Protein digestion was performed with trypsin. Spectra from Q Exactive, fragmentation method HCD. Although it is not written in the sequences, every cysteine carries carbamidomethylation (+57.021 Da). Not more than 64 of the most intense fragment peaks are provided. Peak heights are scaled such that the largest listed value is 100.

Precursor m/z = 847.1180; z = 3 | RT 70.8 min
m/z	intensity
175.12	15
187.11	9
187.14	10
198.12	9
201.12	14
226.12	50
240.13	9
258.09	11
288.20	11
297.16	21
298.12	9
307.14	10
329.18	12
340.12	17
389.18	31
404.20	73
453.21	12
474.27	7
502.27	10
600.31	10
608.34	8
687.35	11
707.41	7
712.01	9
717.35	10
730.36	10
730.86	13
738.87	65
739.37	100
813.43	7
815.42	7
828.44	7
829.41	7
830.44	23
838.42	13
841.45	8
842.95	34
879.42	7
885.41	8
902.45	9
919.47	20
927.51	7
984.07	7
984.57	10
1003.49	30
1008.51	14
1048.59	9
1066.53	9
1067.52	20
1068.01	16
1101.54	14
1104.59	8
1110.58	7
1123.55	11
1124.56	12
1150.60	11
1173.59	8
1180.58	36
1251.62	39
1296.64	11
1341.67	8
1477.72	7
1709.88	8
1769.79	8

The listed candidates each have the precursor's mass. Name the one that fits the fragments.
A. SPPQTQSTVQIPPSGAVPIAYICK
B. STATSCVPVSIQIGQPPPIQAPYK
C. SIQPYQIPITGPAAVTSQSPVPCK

C, SIQPYQIPITGPAAVTSQSPVPCK.

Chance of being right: 99%
Peak labels:
- b_2, 201.12
- internal GPA, 226.12
- internal PAA, 240.13
- internal GPAA, 297.16
- y_2, 307.14
- b_3, 329.18
- internal QPY, 389.18
- y_3, 404.20
- y_5, 600.31
- y_6, 687.35
- b_6, 717.35
- y_7, 815.42
- b_7, 830.44
- precursor-17^3, 841.45
- y_8-17, 885.41
- y_8, 902.45
- y_9, 1003.49
- y_11, 1173.59
- y_13, 1341.67
- y_17, 1709.88